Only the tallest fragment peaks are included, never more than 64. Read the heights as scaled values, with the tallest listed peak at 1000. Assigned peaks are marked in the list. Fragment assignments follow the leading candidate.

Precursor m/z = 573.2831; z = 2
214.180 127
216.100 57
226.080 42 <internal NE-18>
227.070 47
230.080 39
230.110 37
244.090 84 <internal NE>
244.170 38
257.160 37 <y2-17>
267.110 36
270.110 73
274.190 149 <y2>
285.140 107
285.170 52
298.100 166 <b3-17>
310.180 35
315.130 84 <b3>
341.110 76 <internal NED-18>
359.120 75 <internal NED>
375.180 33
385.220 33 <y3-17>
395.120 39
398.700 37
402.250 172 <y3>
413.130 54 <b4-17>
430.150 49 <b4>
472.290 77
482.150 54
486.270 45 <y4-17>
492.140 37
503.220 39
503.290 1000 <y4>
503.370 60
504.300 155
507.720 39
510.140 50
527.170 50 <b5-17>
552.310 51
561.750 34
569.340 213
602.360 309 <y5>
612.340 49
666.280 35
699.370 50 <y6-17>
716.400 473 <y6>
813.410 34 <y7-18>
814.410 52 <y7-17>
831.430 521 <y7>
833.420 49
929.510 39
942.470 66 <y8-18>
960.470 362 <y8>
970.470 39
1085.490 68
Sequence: ANEDNVTQVR
Estimated confidence: secure, 99%
Mods: none
Matched intensity: 68%
Cleavages seen: 7 of 9
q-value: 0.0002
Neutral mass: 1144.552 Da

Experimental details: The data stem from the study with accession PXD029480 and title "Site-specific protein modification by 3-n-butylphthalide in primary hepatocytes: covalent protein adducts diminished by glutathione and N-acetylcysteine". This one is from Rattus norvegicus. Protein digestion was performed with trypsin. Acquisition was done on Q Exactive HF-X.